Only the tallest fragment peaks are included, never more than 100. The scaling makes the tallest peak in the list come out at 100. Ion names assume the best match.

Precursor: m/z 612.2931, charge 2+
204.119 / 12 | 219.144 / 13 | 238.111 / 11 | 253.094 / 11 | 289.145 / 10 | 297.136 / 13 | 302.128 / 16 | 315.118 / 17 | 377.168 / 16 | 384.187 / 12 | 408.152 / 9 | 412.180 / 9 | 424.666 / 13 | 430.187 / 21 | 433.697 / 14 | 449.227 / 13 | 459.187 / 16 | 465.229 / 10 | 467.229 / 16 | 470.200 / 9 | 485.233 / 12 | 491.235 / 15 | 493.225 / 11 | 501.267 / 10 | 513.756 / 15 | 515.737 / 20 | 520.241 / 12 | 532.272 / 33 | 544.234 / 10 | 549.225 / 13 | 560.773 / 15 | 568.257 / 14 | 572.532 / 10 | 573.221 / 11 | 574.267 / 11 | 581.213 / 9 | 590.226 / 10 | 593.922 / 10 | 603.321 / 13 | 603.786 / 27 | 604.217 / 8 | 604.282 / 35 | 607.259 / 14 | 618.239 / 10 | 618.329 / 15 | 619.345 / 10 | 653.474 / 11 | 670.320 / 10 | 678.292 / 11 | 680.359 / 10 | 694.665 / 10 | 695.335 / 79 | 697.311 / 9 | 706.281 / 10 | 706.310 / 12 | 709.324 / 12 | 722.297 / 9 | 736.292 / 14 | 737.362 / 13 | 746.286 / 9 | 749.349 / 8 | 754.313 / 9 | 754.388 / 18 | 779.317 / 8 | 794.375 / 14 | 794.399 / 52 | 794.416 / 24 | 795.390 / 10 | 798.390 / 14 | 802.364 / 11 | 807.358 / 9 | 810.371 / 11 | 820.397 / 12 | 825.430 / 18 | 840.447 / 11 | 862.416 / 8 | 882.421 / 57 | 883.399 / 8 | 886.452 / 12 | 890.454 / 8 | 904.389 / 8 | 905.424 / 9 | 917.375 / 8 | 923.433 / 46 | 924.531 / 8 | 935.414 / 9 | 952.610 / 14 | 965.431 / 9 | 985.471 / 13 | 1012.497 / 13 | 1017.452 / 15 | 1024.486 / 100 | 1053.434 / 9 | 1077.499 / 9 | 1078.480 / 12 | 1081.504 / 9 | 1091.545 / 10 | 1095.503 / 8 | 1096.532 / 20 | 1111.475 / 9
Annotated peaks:
y5+ 532.272
y6+ 695.335
y7+ 794.399
y8+ 923.433
y9+ 1024.486
b4+ 430.187
b8+ 935.414
b10+ 1077.499
y8-H2O+ 905.424
b4-H2O+ 412.180
precursor-NH3++ 603.786
int(TEVY) 493.225
Assignment: [Carbamidomethyl]-AATEVYNEAAK
Confidence in the match: 70%
Close rivals: anything else (confidence 30%)
Neutral mass: 1222.572 Da

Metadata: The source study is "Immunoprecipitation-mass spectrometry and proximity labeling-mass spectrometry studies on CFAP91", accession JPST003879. The analysed material came from Mus musculus. enzyme=trypsin.